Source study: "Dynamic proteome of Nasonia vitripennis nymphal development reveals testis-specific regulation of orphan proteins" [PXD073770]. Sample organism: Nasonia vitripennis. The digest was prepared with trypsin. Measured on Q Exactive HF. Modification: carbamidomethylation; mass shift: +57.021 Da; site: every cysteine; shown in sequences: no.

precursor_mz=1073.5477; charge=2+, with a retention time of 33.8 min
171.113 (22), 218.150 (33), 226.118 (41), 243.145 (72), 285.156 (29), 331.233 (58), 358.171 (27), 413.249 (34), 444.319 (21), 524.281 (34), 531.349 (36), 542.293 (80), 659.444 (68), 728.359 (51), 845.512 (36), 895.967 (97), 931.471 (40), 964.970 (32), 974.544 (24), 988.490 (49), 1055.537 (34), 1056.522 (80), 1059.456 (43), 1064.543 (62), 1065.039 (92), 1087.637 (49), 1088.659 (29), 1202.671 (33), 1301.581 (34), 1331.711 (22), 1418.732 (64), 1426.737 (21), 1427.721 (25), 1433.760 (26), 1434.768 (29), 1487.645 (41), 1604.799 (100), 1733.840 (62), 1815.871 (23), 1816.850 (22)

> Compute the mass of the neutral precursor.
Mass (neutral) 2145.081 Da, computed as (m/z − 1.00728) × 2.

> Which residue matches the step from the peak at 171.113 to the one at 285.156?
Taking the difference yields 114.043, in agreement with asparagine (N), residue mass 114.043.

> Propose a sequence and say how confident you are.
AVNKEGESEDLEADKSIIAK
Certainty: 99%

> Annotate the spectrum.
218.150: y2 | 331.233: y3 | 444.319: y4 | 531.349: y5 | 659.444: y6 | 845.512: y8 | 974.544: y9 | 1087.637: y10 | 1202.671: y11 | 1331.711: y12 | 1418.732: y13 | 1604.799: y15 | 1733.840: y16 | 931.471: y17^2+ | 988.490: y18^2+ | 171.113: b2 | 285.156: b3 | 413.249: b4 | 542.293: b5 | 728.359: b7 | 1059.456: b10 | 1301.581: b12 | 1487.645: b14 | 1815.871: b17 | 964.970: b18^2+ | 524.281: b5-H2O | 1064.543: p-H2O^2+ | 1065.039: p-NH3^2+ | 243.145: NK internal

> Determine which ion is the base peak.
The peak at m/z 1604.799 is y15: the last 15 residues (GESEDLEADKSIIAK), charge 1+.

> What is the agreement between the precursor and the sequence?
Error +0.3 ppm vs. calculated m/z 1073.5473.

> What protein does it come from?
non-specific serine/threonine protein kinase (A0A7M7T6N7), residues 4123 to 4142 (other genes whose proteins hold it: 9).